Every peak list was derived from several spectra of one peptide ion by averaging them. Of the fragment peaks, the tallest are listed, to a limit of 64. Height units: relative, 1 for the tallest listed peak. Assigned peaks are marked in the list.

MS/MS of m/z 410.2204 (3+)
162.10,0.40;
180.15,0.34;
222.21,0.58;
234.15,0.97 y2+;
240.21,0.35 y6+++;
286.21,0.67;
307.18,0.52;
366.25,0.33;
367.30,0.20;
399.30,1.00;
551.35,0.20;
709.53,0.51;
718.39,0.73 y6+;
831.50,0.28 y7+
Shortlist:
- RQILESHMSK (highly likely, 90%)
Mods: none
Calculated monoisotopic mass: 1227.6394 Da
Bond coverage: 3 of 9

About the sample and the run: The sample material stems from Zea mays. For these spectra the fragmentation method was HCD. The fragment scans are low resolution (about ±0.5 m/z).